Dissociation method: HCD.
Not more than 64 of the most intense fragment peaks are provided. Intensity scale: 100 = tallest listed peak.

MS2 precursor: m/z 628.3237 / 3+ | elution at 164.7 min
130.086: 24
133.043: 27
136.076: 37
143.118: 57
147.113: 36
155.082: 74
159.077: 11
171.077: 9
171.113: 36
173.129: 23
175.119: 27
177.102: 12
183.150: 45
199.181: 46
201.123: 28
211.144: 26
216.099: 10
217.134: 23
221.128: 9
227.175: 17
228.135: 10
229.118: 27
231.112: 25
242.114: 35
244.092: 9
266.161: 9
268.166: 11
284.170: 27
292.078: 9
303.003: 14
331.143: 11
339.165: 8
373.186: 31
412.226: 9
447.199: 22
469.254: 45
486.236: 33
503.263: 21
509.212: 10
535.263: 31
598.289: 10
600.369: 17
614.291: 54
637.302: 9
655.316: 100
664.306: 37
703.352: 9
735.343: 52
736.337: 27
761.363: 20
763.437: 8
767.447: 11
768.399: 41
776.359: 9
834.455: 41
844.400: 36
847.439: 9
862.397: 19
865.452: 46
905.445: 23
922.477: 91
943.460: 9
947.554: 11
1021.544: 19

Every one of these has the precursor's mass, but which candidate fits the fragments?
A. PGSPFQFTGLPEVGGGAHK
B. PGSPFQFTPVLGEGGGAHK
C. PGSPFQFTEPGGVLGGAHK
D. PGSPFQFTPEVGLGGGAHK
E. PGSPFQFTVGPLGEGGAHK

Candidate E: PGSPFQFTVGPLGEGGAHK. Compare the matched b and y ions: 12 for A, 13 for B, 12 for C, 12 for D and 16 for E.

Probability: 0.99
Peaks accounted for: y1-NH3 = 130.086; LG-CO internal = 143.118; y1 = 147.113; b2 = 155.082; LG internal = 171.113; TV-CO internal = 173.129; PL-CO internal = 183.150; TV internal = 201.123; PL internal = 211.144; b3 = 242.114; GEG internal = 244.092; y2-H2O = 266.161; GPL internal = 268.166; y2 = 284.170; b4 = 339.165; PFQ internal = 373.186; y4 = 412.226; y5 = 469.254; b5 = 486.236; y6 = 598.289; b6 = 614.291; y7-H2O = 637.302; y7 = 655.316; b7 = 761.363; y8 = 768.399; b8-H2O = 844.400; y9-H2O = 847.439; y9 = 865.452; y10-NH3 = 905.445; y10 = 922.477; b9-H2O = 943.460; y11 = 1021.544